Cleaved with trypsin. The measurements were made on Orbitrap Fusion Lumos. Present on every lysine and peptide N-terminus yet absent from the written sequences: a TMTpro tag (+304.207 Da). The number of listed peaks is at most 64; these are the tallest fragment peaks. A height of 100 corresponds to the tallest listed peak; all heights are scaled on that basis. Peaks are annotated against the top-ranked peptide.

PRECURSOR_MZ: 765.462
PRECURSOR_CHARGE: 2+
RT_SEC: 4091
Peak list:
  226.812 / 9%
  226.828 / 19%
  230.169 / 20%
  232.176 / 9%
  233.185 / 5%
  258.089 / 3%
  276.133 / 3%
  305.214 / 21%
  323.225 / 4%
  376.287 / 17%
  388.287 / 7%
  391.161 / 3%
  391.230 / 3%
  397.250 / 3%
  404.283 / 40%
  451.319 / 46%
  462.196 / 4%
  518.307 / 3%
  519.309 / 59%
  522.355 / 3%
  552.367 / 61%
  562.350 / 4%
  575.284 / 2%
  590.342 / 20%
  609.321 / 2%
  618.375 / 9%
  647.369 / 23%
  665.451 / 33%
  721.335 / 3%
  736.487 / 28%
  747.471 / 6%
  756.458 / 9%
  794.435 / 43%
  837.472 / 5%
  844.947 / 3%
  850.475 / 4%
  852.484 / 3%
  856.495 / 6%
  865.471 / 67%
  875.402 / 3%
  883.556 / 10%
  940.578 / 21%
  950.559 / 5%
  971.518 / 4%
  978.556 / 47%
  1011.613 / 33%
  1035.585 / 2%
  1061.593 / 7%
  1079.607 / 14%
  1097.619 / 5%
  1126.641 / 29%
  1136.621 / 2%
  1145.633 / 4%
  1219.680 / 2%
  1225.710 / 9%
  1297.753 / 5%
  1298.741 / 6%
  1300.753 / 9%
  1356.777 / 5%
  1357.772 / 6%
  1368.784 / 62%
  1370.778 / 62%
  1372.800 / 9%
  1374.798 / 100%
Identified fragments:
b6+	865.471
y2+	552.367
b2+	519.309
b7+	978.556
y1+	451.319
b5+	794.435
b1+	404.283
y3+	665.451
y7+	1011.613
y8+	1126.641
y4+	736.487
b4+	647.369
tag ion	305.214
y6+	940.578
b3+	590.342
a1+	376.287
b8+	1079.607
y5+	883.556
p-H2O++	756.458
b8-H2O+	1061.593
a7+	950.559
a6+	837.472
a3+	562.350
internal-DAGF	391.161
internal-AGF	276.133
Best match: VDAGFAITK
P(correct): 0.99
Modifications: only the fixed ones
Formula: C58[13C]14H118N12[15N]4O19
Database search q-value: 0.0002
Neutral mass: 1528.909 Da